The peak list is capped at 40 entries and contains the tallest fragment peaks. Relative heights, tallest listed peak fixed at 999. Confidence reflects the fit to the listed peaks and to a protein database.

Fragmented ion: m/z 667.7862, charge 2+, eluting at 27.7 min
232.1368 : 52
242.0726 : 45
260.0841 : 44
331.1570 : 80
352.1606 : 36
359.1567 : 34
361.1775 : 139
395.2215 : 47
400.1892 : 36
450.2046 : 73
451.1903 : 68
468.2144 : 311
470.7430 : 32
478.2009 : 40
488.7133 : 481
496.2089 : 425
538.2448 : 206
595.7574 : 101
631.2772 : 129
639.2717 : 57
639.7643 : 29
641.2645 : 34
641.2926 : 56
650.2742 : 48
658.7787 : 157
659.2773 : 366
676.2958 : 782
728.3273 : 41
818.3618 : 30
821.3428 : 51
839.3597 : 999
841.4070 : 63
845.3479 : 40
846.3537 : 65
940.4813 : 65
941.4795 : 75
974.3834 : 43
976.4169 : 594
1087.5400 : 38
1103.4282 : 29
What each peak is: 232.1368 y2 +GR | 361.1775 y3 +E | 676.2958 y5 +WE | 839.3597 y6 +Y | 976.4169 y7 +H | 488.7133 y7++ | 538.2448 y8++ +V | 595.7574 y9++ +D | 639.2717 y10++ +S | 260.0841 b3 +GSD | 359.1567 b4 +V | 496.2089 b5 +H | 659.2773 b6 +Y | 845.3479 b7 +W | 974.3834 b8 +E | 1103.4282 b9 +E | 821.3428 y6-H2O | 242.0726 b3-H2O | 478.2009 b5-H2O | 641.2645 b6-H2O | 331.1570 a4 | 468.2144 a5 | 631.2772 a6 | 658.7787 precursor-H2O++
Proposed peptide: GSDVHYWEEGR
Conf.: very high, 99%
Other candidates: nothing close
Monoisotopic mass: 1333.5687 Da | Intensity explained: 87% | Bond coverage: 9 of 10 | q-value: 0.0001 | Measured neutral mass: 1333.558 Da | Specificity: one end was not made by the enzyme

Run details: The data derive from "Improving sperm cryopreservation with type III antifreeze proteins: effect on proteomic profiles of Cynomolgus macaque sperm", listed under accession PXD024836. Experimental condition: organism: Macaca fascicularis; material: sperm. The peptides result from digestion with trypsin. What were the spectra measured on? timsTOF Pro.